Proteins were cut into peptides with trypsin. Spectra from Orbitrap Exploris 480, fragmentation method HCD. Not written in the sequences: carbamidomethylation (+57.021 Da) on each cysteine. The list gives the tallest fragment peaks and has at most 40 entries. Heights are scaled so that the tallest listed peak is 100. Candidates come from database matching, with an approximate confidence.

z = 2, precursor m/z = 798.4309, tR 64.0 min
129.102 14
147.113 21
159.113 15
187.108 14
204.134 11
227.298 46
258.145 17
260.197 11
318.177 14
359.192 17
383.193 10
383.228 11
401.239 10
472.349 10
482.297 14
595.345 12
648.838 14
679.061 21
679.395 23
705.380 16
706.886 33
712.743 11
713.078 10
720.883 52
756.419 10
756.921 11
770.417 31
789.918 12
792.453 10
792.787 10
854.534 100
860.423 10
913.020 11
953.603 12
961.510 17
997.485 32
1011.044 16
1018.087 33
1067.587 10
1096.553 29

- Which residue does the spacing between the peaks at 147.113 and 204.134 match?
  Difference 57.021, in line with glycine (G) (residue mass 57.021).

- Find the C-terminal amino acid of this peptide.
  Lysine, K.

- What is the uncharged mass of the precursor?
  1594.847 Da, calculated as (m/z − 1.00728) × 2.

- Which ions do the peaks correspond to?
  147.113 → y1 +K
204.134 → y2 +G
318.177 → y3 +N
860.423 → y7
997.485 → y8 +H
1096.553 → y9 +V
648.838 → y11^2 +TV
705.380 → y12^2 +L
187.108 → b2 +SV
401.239 → b4 +LT
129.102 → y1-H2O
383.228 → b4-H2O
482.297 → b5-H2O
961.510 → b9-H2O
159.113 → a2
789.918 → precursor-NH3^2

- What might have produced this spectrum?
  SVLTVVHQDWLNGK (confidence 0.99)

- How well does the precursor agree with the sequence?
  Since the calculated m/z is 798.4306, the error works out to +0.3 ppm.

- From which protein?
  Immunoglobulin heavy constant gamma 2 (IGHG2, P01859), residues 183 to 196.

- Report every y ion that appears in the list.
  y1, y2, y3, y7, y8, y9, y11 and y12.